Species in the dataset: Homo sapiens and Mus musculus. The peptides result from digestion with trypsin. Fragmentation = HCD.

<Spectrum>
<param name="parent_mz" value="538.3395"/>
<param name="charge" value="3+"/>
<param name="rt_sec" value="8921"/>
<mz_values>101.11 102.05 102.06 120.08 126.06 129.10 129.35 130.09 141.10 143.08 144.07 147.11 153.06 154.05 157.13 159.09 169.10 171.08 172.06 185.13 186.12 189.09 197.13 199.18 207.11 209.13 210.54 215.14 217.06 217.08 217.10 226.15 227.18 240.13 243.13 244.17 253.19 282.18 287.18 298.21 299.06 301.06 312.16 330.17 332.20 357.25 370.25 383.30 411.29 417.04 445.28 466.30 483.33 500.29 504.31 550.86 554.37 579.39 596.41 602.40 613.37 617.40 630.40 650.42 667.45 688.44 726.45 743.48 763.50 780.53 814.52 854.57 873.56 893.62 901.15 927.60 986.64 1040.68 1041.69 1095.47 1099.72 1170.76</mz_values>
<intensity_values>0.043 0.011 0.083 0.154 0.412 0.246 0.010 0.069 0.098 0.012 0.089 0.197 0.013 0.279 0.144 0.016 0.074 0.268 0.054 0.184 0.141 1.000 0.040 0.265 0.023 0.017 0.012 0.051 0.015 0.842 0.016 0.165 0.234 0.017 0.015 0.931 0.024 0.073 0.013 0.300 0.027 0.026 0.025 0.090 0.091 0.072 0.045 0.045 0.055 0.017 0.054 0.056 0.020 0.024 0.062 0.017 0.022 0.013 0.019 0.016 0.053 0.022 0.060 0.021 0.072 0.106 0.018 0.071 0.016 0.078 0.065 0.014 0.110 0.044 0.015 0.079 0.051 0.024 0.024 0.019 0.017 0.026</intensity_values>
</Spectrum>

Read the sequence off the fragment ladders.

A neutral mass of 1611.997 Da follows from the precursor at m/z 538.3395 with charge 3+.

Here is the y series, read from the C-terminus and starting from water plus a proton (19.018):
y1 147.11: +128.09 = K
y2 244.17: +97.06 = P
y3 357.25: +113.08 = L/I
y4 504.31: +147.06 = F
y5 617.40: +113.09 = L/I
y6 688.44: +71.04 = A
y7 873.56: +185.12 = K(+57.02)
y8 986.64: +113.08 = L/I
y9 1099.72: +113.08 = L/I
y10 1170.76: +71.04 = A
Taking the last y ion from MH+ leaves 442.24 = residues left unassigned

b ladder as read from the N-terminus, with a proton (1.007) as the base:
b2 217.08: +216.07 = tentatively D + T, or E + S, order unknown
b3 330.17: +113.09 = L/I

b 330.17 plus y 1170.76 differs from the neutral mass plus two protons by 113.08 = L/I

These singly charged ions give only part of the sequence: (216.07 Da)LLALLK(cam)ALFLPK. Mass does not tell L from I, so L stands for either.

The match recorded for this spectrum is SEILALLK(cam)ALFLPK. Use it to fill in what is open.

SE weighs 216.075, for the gap of 216.07.
Calculated mass 1611.996 Da; observed 1611.997 Da.

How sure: 0.90
Fragment assignments: imm. K = 101.11, imm. E = 102.06, imm. F = 120.08, y1-H2O = 129.10, y1-NH3 = 130.09, y1 = 147.11, internal LA-CO = 157.13, internal LA = 185.13, a2 = 189.09, internal IL-CO = 199.18, internal EI-CO = 215.14, b2 = 217.08, y2-H2O = 226.15, internal IL = 227.18, internal EI = 243.13, y2 = 244.17, internal ILA = 298.21, b3-H2O = 312.16, b3 = 330.17, internal ALF = 332.20, y3 = 357.25, internal LK(cam)A = 370.25, internal ILAL = 411.29, internal ALFL = 445.28, y4 = 504.31, y5 = 617.40, y6 = 688.44, y7 = 873.56, y8 = 986.64, y9 = 1099.72, y10 = 1170.76